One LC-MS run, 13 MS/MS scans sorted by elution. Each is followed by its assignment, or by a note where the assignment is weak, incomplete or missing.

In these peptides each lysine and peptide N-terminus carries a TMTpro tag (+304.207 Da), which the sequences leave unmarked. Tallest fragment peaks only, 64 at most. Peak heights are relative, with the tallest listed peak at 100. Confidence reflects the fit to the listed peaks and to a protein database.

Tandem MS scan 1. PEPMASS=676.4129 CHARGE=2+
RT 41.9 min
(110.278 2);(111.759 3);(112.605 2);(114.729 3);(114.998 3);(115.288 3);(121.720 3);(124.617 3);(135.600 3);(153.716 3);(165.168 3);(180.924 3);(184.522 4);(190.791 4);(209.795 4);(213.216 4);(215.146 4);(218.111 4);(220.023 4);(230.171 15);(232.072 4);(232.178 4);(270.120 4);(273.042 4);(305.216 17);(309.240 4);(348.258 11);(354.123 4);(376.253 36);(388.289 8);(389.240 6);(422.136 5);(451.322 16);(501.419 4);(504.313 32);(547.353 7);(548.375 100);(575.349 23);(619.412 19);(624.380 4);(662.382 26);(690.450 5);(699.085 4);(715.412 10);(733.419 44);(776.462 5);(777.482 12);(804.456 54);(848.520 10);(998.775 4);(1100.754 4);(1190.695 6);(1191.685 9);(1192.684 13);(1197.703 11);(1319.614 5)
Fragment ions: y1 +K = 451.322, y2 +P = 548.375, y3 +A = 619.412, y4 +A = 690.450, y6 +SA = 848.520, b1 +A = 376.253, b2 +Q = 504.313, b4 +SA = 662.382, b5 +A = 733.419, b6 +A = 804.456, b5-H2O = 715.412, a1 = 348.258, a6 = 776.462, intact tag = 305.216
Proposed sequence: AQSAAAPK
Probability correct: 30%
Alternative assignments: AQASAPAK (30%); AQSAAPAK (15%)

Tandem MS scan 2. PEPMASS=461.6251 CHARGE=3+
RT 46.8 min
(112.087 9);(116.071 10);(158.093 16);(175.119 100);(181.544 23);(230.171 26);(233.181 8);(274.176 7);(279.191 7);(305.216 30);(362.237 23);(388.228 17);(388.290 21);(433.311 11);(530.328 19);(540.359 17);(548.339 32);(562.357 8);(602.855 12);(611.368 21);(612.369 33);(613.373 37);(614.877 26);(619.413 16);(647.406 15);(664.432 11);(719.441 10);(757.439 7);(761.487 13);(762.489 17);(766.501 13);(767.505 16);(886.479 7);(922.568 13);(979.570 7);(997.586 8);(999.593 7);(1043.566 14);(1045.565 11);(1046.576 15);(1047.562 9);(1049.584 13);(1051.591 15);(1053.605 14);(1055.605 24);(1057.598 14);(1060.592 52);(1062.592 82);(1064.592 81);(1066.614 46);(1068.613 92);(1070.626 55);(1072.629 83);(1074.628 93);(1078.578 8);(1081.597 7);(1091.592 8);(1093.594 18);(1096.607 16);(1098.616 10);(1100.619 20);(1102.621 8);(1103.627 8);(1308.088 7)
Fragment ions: y1 +R = 175.119, y5 = 922.568, b1 +G = 362.237, b3 +VS = 548.339, b4 +V = 647.406, b5++ +K = 540.359, y1-NH3 = 158.093, y3-NH3 = 719.441, b3-H2O = 530.328, a2 = 433.311, a4 = 619.413, imm R-NH3 = 112.087, intact tag = 305.216
Proposed sequence: GVSVKER
Probability correct: 98%
Alternative assignments: none
Monoisotopic mass: 1381.8538 Da; Source protein: Succinate-semialdehyde dehydrogenase, mitochondrial (Aldh5a1, Q8BWF0); Protein's organism: Mus musculus

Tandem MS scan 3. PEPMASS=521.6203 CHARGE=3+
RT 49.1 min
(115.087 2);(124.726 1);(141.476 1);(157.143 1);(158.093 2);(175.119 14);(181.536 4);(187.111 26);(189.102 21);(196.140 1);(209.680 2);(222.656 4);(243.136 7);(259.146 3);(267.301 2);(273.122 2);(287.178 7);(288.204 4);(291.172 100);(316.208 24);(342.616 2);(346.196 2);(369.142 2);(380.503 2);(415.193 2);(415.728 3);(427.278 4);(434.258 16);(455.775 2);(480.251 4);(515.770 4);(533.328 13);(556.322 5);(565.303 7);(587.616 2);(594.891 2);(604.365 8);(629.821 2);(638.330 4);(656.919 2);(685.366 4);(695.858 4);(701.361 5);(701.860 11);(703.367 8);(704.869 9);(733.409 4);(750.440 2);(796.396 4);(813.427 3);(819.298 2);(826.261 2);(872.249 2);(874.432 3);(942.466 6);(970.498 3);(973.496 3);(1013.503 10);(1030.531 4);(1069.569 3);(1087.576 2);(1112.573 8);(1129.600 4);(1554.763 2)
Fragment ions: y1 +R = 175.119, y2 +L = 288.204, y3++ +R = 222.656, y4++ +E = 287.178, y6++ +QE = 415.728, y7++ +E = 480.251, y8 +A = 1030.531, y8++ = 515.770, y9 +V = 1129.600, y9++ = 565.303, b1 +E = 434.258, b2 +V = 533.328, b3 +A = 604.365, b4 +E = 733.409, b8++ = 638.330, y1-NH3 = 158.093, y3-NH3 = 427.278, y4-NH3 = 556.322, y5-NH3 = 685.366, y6-NH3 = 813.427, y7-NH3 = 942.466, y8-NH3 = 1013.503, y9-NH3 = 1112.573, b8-NH3++ = 629.821, internal EER = 415.193
Proposed sequence: EVAEQEERLR
Probability correct: 99%
Alternative assignments: none
Monoisotopic mass: 1561.8385 Da

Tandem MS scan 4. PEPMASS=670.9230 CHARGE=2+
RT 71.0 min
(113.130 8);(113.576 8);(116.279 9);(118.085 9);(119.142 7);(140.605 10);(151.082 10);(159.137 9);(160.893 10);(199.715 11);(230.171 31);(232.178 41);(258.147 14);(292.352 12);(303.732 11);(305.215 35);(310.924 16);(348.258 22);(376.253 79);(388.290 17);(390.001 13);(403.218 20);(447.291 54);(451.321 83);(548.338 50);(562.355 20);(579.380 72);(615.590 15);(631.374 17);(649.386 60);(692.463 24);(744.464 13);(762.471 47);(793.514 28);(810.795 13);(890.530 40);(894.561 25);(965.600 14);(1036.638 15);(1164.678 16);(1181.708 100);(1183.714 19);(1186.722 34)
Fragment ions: y1 +K = 451.321, y2 +Q = 579.380, y3 +I = 692.463, y4 +T = 793.514, y5 +T = 894.561, y6 +A = 965.600, b1 +A = 376.253, b2 +A = 447.291, b3 +T = 548.338, b4 +T = 649.386, b5 +I = 762.471, b6 +Q = 890.530, y2-NH3 = 562.355, b4-H2O = 631.374, b5-H2O = 744.464, a1 = 348.258, intact tag = 305.215
Proposed sequence: AATTIQK
Probability correct: 99%
Alternative assignments: none
Monoisotopic mass: 1339.8320 Da; Source protein: Unconventional myosin-Va (Myo5a, Q99104); Protein's organism: Mus musculus

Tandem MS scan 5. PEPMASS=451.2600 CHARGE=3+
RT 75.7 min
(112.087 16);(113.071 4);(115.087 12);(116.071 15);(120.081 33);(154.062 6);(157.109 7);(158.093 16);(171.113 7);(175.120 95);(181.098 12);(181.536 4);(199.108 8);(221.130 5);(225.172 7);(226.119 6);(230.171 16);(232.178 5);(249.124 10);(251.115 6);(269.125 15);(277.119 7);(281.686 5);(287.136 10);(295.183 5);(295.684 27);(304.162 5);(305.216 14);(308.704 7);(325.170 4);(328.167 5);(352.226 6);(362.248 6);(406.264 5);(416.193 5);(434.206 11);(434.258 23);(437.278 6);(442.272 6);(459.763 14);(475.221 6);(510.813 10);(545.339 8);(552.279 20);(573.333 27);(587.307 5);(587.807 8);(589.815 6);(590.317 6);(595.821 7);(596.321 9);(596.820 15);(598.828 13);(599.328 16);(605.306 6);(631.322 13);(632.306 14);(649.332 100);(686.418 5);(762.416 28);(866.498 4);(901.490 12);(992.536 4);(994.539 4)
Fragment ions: y1 +R = 175.120, y2 +E = 304.162, y3++ +F = 226.119, y4 +T = 552.279, y5 +P = 649.332, y5++ = 325.170, y6 +I = 762.416, y7++ +R = 459.763, b1 +E = 434.258, b2++ +R = 295.684, b3++ +I = 352.226, y1-H2O = 157.109, y1-NH3 = 158.093, y2-NH3 = 287.136, y3-NH3 = 434.206, y5-H2O = 631.322, y5-NH3 = 632.306, y7-NH3 = 901.490, b2-NH3 = 573.333, b3-NH3 = 686.418, b5-H2O++ = 442.272, a1 = 406.264, internal PT-CO = 171.113, internal PT-H2O = 181.098, internal PT = 199.108, internal TF-CO = 221.130, internal TF = 249.124, internal FE = 277.119, internal PTFE = 475.221, imm R-NH3 = 112.087, imm F = 120.081, intact tag = 305.216
Proposed sequence: ERIPTFER
Probability correct: 99%
Alternative assignments: none
Monoisotopic mass: 1350.7580 Da; Source protein: V-type proton ATPase 116 kDa subunit a 1 (Atp6v0a1, Q9Z1G4); Protein's organism: Mus musculus

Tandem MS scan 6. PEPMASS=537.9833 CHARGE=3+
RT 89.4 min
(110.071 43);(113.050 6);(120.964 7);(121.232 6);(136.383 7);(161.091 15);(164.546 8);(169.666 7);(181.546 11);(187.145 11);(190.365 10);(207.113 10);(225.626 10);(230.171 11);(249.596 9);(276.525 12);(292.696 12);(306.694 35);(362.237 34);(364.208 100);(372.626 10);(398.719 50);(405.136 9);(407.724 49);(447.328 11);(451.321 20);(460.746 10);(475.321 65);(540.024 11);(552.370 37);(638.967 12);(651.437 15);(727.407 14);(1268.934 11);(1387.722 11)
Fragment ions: y1 +K = 451.321, y2 +T = 552.370, y3 +V = 651.437, b1 +G = 362.237, b2 +I = 475.321, b3++ +H = 306.694, b4 +D = 727.407, b4++ = 364.208, b5++ +S = 407.724, b5-H2O++ = 398.719, a2 = 447.328, imm H = 110.071
Proposed sequence: GIHDSFVTK
Probability correct: 99%
Alternative assignments: none
Monoisotopic mass: 1610.9277 Da; Source protein: Succinate-semialdehyde dehydrogenase, mitochondrial (Aldh5a1, Q8BWF0); Protein's organism: Mus musculus

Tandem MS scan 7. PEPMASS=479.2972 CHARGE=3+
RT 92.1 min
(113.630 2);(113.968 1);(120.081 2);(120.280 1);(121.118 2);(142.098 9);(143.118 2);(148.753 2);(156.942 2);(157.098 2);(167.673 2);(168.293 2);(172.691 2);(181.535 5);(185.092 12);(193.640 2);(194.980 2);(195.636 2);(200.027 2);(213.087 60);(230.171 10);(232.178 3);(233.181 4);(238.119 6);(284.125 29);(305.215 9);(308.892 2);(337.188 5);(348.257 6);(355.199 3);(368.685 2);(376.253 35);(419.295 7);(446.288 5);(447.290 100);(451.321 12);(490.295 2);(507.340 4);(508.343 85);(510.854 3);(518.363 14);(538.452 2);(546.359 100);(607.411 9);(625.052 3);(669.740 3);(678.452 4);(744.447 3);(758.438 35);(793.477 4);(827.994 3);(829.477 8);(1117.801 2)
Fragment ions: y1 +K = 451.321, y2 +G = 508.343, y3 +V = 607.411, y4 +A = 678.452, y5 +D = 793.477, b1 +A = 376.253, b2 +A = 447.290, b3 +V = 546.359, b5 +PD = 758.438, b6 +A = 829.477, a1 = 348.257, a2 = 419.295, a3 = 518.363, internal VG = 157.098, internal PD-CO = 185.092, internal PD = 213.087, internal PDA = 284.125, intact tag = 305.215
Proposed sequence: AAVPDAVGK
Probability correct: 99%
Alternative assignments: none
Monoisotopic mass: 1434.8692 Da

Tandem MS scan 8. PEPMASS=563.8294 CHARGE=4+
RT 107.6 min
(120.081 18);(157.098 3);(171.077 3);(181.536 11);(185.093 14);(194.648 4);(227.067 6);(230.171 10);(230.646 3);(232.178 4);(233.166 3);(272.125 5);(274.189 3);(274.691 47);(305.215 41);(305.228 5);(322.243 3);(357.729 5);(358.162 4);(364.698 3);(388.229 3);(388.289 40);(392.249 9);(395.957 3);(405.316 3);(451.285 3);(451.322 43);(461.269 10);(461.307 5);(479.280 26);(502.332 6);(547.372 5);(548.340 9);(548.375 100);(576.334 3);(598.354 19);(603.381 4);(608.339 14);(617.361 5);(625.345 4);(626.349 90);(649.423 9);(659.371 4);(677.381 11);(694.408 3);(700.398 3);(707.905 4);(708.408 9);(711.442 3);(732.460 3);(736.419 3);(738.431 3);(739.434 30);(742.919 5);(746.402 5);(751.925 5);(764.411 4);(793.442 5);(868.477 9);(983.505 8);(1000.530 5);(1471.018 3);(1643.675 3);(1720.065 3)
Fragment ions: y1 +K = 451.322, y2 +P = 548.375, y2++ = 274.691, y3 +T = 649.423, b1 +S = 392.249, b2 +S = 479.280, b3 +F = 626.349, b4 +L = 739.434, b5 +E = 868.477, b6 +D = 983.505, b7++ +K = 708.408, b8++ +S = 751.925, y4-H2O = 732.460, b2-H2O = 461.269, b3-H2O = 608.339, b8-H2O++ = 742.919, b9-H2O++ = 793.442, a2 = 451.285, a3 = 598.354, a4 = 711.442, internal LED = 358.162, internal DK = 548.340, internal EDK-H2O = 659.371, internal EDK = 677.381, internal DKST = 736.419, internal EDKS = 764.411, imm F = 120.081, intact tag = 305.215
Proposed sequence: SSFLEDKSTTPK
Probability correct: 99%
Alternative assignments: none
Monoisotopic mass: 2251.2881 Da; Source protein: Microtubule-associated protein 1A (Map1a, Q9QYR6); Protein's organism: Mus musculus

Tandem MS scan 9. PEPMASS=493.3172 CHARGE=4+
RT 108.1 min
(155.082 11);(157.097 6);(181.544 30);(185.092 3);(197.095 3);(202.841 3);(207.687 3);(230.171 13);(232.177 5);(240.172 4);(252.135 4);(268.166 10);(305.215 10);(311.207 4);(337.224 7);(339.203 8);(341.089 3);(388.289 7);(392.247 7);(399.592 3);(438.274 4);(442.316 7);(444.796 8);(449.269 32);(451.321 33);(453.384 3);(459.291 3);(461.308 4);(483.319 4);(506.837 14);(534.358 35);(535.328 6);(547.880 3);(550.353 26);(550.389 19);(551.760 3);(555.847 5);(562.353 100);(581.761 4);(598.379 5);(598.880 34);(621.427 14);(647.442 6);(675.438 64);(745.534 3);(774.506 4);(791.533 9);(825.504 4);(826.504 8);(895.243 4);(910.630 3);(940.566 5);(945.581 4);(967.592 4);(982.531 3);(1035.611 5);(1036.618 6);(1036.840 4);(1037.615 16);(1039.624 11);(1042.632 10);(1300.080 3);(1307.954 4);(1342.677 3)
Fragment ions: y1 +K = 451.321, y2++ +K = 442.316, y3++ +E = 506.837, y4++ +S = 550.353, y5++ +P = 598.880, y5+++ = 399.592, b1 +S = 392.247, b2 +G = 449.269, b3 +I = 562.353, b4 +L = 675.438, b5 +V = 774.506, a3 = 534.358, a4 = 647.442, internal PS-CO = 157.097, internal PS = 185.092, intact tag = 305.215
Proposed sequence: SGILVPSEKK
Probability correct: 99%
Alternative assignments: none
Monoisotopic mass: 1969.2393 Da; Source protein: Microtubule-associated protein 2 (Map2, P20357); Protein's organism: Mus musculus

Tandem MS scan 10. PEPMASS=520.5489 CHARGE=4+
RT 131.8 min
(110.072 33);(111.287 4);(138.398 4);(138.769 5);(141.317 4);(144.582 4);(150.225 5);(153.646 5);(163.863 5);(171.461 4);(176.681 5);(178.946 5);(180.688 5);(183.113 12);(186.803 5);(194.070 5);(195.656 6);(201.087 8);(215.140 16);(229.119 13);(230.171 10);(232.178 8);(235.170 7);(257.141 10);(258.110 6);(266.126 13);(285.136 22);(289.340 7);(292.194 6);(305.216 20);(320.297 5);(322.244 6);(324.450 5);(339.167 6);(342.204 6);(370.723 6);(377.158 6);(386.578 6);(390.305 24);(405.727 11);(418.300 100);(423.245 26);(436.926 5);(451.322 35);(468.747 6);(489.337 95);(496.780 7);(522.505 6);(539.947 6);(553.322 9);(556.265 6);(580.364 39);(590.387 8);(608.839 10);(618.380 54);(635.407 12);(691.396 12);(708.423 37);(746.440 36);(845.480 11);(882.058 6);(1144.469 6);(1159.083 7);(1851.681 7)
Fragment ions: y1 +K = 451.322, y2 +E = 580.364, y3 +Q = 708.423, y4 +H = 845.480, y4++ = 423.245, y5++ +F = 496.780, y6++ +I = 553.322, b1 +I = 418.300, b2 +A = 489.337, b3 +E = 618.380, b4 +Q = 746.440, y3-NH3 = 691.396, y7-H2O++ = 608.839, a1 = 390.305, a3 = 590.387, internal AE = 201.087, internal VE = 229.119, internal FH-CO = 257.141, internal EQ = 258.110, internal HQ = 266.126, internal FH = 285.136, internal VEI = 342.204, imm H = 110.072, intact tag = 305.216
Proposed sequence: IAEQVEIFHQEK
Probability correct: 99%
Alternative assignments: none
Monoisotopic mass: 2078.1657 Da; Source protein: Catenin alpha-2 (Ctnna2, Q61301); Protein's organism: Mus musculus

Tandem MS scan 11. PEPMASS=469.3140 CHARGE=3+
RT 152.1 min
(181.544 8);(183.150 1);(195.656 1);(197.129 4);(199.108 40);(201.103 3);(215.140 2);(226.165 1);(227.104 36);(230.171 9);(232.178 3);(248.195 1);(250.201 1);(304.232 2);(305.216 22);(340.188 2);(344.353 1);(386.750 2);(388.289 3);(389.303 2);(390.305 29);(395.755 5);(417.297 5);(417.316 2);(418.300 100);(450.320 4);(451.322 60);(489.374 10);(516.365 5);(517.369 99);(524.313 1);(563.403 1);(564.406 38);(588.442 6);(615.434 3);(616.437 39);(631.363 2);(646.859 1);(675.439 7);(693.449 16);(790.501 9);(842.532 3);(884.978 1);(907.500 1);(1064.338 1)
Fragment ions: y1 +K = 451.322, y1++ = 226.165, y2 +I = 564.406, y3 +E = 693.449, y4 +P = 790.501, y4++ = 395.755, b1 +I = 418.300, b2 +V = 517.369, b3 +V = 616.437, b5 +PE = 842.532, y3-H2O = 675.439, y4-H2O++ = 386.750, a1 = 390.305, a2 = 489.374, a3 = 588.442, internal VP = 197.129, internal PE-CO = 199.108, internal PE = 227.104, internal PEI = 340.188, intact tag = 305.216
Proposed sequence: IVVPEIK
Probability correct: 99%
Alternative assignments: none
Monoisotopic mass: 1404.9201 Da; Source protein: Calcium/calmodulin-dependent protein kinase kinase 2 (Camkk2, Q8C078); Protein's organism: Mus musculus

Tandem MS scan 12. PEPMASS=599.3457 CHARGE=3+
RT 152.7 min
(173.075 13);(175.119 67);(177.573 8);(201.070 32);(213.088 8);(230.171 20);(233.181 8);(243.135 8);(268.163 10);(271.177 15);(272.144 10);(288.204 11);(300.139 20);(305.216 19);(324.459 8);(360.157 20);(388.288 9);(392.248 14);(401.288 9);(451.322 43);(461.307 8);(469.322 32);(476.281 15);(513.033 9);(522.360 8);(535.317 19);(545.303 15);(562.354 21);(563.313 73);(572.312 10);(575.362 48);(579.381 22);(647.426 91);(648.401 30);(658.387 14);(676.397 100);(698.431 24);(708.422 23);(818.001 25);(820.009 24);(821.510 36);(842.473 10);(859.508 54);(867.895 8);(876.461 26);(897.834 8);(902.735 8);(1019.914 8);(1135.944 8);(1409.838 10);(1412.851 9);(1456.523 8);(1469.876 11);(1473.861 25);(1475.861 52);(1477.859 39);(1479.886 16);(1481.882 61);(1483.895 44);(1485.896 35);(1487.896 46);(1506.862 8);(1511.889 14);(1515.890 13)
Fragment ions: y1 +K = 451.322, y2 +Q = 579.381, y3 +E = 708.422, y4 +L = 821.510, b2 +GN = 476.281, b3 +S = 563.313, b4 +L = 676.397, b6 +PC = 876.461, y2-NH3 = 562.354, b3-H2O = 545.303, b4-H2O = 658.387, a3 = 535.317, a4 = 648.401, internal PCV = 300.139, intact tag = 305.216
Proposed sequence: GNSLPCVLEQK
Probability correct: 99%
Alternative assignments: none
Monoisotopic mass: 1795.0159 Da; Source protein: Dematin (Dmtn, Q9WV69); Protein's organism: Mus musculus

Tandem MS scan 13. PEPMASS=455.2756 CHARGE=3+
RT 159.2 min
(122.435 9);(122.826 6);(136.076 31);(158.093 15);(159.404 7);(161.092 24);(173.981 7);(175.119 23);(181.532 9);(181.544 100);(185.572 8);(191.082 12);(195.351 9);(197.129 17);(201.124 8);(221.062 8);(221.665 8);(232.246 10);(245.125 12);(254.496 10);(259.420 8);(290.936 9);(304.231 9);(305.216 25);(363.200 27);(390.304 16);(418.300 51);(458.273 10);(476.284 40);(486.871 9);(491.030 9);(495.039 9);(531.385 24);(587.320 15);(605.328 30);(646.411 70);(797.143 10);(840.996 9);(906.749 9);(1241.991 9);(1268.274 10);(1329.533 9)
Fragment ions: y1 +R = 175.119, y3 +TS = 363.200, y4 +L = 476.284, y5 +E = 605.328, b1 +L = 418.300, b2 +L = 531.385, b3 +D = 646.411, y1-NH3 = 158.093, y2-NH3 = 245.125, y4-H2O = 458.273, y5-H2O = 587.320, a1 = 390.304, intact tag = 305.216
Proposed sequence: LLDLELTSR
Probability correct: 99%
Alternative assignments: none
Monoisotopic mass: 1362.8043 Da; Source protein: Small ribosomal subunit protein bS1m (Mrps28, Q9CY16); Protein's organism: Mus musculus

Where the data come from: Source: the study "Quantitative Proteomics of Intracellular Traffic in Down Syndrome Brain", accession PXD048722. The analysed material came from Mus musculus. Sample conditions: strain: Ts65Dn x B6C3F1 offspring; material: cerebral cortex synaptic fraction; extract: Triton-insoluble synaptic fraction. The peptides result from digestion with trypsin. The instrument was Orbitrap Fusion.